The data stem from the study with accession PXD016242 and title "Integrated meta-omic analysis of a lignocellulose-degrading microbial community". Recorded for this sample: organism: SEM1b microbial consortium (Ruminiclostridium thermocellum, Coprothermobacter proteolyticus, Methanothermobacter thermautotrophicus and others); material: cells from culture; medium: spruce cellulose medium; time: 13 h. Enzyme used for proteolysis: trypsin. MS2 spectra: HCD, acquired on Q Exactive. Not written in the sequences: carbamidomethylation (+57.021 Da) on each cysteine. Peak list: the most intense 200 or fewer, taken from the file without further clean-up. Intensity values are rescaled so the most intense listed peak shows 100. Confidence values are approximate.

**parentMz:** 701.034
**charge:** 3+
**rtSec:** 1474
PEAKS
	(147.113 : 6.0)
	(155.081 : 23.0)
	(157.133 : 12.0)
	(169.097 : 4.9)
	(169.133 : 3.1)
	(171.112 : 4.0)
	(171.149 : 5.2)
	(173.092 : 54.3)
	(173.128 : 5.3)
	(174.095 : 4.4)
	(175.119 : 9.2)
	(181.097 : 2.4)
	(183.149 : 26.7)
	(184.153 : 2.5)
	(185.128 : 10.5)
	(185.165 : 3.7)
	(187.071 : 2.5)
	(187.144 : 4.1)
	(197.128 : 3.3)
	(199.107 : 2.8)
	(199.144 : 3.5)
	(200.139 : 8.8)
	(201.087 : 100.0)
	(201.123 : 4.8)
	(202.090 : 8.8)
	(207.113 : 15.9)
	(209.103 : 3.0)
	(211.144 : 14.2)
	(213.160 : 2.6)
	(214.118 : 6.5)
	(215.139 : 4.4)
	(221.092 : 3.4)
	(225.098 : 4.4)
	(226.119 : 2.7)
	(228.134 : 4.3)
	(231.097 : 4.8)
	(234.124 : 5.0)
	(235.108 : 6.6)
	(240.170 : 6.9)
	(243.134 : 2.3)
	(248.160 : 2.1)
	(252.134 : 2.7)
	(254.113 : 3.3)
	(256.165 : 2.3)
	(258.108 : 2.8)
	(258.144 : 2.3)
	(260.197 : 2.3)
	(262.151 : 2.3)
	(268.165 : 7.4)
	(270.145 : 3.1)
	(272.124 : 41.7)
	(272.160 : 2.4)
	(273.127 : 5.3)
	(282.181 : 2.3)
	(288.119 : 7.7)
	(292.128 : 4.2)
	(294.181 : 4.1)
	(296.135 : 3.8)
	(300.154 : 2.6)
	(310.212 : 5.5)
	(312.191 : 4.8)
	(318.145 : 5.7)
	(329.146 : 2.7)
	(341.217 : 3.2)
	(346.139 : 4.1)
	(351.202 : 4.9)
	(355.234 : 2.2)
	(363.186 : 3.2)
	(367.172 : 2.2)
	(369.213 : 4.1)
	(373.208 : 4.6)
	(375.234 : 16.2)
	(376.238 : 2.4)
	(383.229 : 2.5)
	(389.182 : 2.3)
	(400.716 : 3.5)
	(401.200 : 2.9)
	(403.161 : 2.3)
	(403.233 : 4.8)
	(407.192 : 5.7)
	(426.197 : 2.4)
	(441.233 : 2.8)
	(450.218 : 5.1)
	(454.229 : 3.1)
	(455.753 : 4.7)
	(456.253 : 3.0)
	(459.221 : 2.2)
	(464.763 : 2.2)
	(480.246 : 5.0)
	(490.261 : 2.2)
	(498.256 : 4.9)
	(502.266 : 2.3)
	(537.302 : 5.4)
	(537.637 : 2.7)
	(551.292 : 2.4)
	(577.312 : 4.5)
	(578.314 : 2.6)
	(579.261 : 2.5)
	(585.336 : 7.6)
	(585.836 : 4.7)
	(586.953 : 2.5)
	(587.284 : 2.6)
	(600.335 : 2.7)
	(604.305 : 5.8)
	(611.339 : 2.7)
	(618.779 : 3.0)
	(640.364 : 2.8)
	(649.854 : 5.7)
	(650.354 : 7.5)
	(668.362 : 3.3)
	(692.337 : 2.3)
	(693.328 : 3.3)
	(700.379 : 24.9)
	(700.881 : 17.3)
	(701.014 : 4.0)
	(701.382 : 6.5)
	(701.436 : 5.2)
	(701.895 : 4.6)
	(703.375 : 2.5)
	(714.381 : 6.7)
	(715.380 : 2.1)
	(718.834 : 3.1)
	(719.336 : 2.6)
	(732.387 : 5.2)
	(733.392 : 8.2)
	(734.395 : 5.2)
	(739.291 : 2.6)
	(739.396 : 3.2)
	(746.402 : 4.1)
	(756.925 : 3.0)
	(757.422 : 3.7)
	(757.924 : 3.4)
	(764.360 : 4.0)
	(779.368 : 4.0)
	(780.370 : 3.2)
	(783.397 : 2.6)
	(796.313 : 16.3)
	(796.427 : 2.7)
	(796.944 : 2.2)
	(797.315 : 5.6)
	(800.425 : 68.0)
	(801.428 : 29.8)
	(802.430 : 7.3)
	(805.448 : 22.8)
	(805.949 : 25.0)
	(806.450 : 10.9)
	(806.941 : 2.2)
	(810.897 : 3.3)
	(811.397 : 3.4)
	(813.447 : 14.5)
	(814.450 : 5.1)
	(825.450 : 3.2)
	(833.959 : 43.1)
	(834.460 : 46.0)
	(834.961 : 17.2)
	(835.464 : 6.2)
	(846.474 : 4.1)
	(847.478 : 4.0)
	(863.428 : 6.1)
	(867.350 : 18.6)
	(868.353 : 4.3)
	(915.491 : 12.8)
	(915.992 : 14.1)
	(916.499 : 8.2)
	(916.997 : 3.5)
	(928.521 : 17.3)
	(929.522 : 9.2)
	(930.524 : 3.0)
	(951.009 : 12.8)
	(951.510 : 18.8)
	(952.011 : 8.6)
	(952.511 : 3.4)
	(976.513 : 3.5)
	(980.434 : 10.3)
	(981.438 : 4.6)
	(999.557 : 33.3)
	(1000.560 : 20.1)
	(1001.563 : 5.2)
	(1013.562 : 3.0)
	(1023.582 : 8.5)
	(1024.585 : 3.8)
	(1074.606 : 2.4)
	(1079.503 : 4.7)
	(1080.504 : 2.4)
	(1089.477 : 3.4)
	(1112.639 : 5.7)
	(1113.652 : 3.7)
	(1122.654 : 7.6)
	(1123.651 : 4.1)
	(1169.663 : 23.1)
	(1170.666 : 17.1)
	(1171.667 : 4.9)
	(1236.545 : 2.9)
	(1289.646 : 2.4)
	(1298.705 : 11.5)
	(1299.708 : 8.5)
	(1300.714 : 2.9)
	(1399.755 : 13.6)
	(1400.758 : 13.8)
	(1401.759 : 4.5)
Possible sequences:
#1 AEAYGPITQ[Deamidated]GLAKPVNDLSR (0.99)
Modifications: deamidation on Q9; Chemical formula: C92H149N25O31; Theoretical neutral mass: 2100.0851 Da; Share of listed intensity explained: 70%; Backbone bonds with an ion: 18 of 19; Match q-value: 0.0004; Protein's organism: Thermoclostridium stercorarium; Measured neutral mass: 2100.080 Da; Residues the ladder does not order: A1-E2
Peak annotations: y1 175.119 | y2 262.151 | y3 375.234 | y4 490.261 | y5 604.305 | y6 703.375 | y7 800.425 | y7²⁺ 400.716 | y8 928.521 | y8²⁺ 464.763 | y9 999.557 | y10 1112.639 | y11 1169.663 | y11²⁺ 585.336 | y12 1298.705 | y12²⁺ 649.854 | y13 1399.755 | y14²⁺ 756.925 | y15²⁺ 805.448 | y16²⁺ 833.959 | y17²⁺ 915.491 | y18²⁺ 951.009 | b2 201.087 | b3 272.124 | y7-NH3 783.397 | y8-H2O²⁺ 455.753 | y16-NH3²⁺ 825.450 | b3-H2O 254.113 | a2 173.092 | internal GP 155.081 | internal LA-CO 157.133 | internal PV-CO 169.133 | internal GL 171.112 | internal LS-CO 173.128 | internal PI-CO 183.149 | internal LA 185.128 | internal Q[Deamidated]G 187.071 | internal IT-CO 187.144 | internal PV 197.128 | internal AK 200.139 | internal LS 201.123 | internal AY-CO 207.113 | internal PI 211.144 | internal VN 214.118 | internal IT 215.139 | internal YG 221.092 | internal TQ[Deamidated] 231.097 | internal AY 235.108 | internal GPI 268.165 | internal TQ[Deamidated]G 288.119 | internal AYG 292.128 | internal PIT-H2O 294.181 | internal Q[Deamidated]GL 300.154 | internal PIT 312.191 | internal YGP 318.145 | internal VND 329.146 | internal GPIT 369.213 | internal AYGP 389.182 | internal ITQ[Deamidated]G 401.200 | internal PVND 426.197 | internal PITQ[Deamidated] 441.233 | internal PITQ[Deamidated]G 498.256 | internal PITQ[Deamidated]GL 611.339 | a2+i 174.095 | internal PI-CO+i 184.153 | b2+i 202.090 | b3+i 273.127 | y3+i 376.238 | y8-H2O²⁺+i 456.253 | y11²⁺+i 585.836 | y12²⁺+i 650.354 | y14²⁺+i 757.422 | y14²⁺+2i 757.924 | y7+i 801.428 | y7+2i 802.430 | y15²⁺+i 805.949 | y15²⁺+2i 806.450 | y16²⁺+i 834.460 | y16²⁺+2i 834.961 | y16²⁺+3i 835.464 | y17²⁺+i 915.992 | y17²⁺+2i 916.499 | y17²⁺+3i 916.997 | y8+i 929.522 | y8+2i 930.524 | y18²⁺+i 951.510 | y18²⁺+2i 952.011 | y18²⁺+3i 952.511 | y9+i 1000.560 | y9+2i 1001.563 | y10+i 1113.652 | y11+i 1170.666 | y11+2i 1171.667 | y12+i 1299.708 | y12+2i 1300.714 | y13+i 1400.758 | y13+2i 1401.759